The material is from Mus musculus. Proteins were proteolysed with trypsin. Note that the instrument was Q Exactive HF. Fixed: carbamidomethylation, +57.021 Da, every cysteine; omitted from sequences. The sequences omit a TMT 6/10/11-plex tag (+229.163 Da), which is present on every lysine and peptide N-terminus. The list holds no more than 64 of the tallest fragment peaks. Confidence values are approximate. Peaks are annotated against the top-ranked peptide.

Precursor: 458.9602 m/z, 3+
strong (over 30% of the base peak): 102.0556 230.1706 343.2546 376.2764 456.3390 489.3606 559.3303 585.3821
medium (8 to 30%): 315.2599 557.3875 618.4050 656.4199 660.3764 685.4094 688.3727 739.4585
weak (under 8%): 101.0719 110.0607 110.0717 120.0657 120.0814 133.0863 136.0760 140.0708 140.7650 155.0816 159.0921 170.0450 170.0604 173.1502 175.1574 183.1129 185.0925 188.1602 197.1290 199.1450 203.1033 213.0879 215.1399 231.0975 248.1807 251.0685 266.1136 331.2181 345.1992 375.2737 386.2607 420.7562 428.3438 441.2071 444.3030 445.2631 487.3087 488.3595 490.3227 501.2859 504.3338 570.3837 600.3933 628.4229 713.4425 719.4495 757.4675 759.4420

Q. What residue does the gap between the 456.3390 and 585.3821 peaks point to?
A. The match is glutamate (E): gap 129.0431, residue mass 129.0426.

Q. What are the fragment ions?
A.
376.2764 → y1
489.3606 → y2
618.4050 → y3
719.4495 → y4
343.2546 → b1
456.3390 → b2
585.3821 → b3
656.4199 → b4
757.4675 → b5
600.3933 → y3-H2O
739.4585 → b5-H2O
315.2599 → a1
428.3438 → a2
557.3875 → a3
628.4229 → a4
203.1033 → internal TE-CO
213.0879 → internal TE-H2O
231.0975 → internal TE
102.0556 → E immonium
230.1706 → intact tag

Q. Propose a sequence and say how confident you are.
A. LLEATELK
How sure: 0.99

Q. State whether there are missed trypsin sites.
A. None present.

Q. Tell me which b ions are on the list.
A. b1, b2, b3, b4 and b5.

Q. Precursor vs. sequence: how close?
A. Expected m/z 458.9585; deviation +3.8 ppm.

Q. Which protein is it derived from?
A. Spectrin alpha chain, non-erythrocytic 1 (Sptan1, P16546), residues 663 to 670.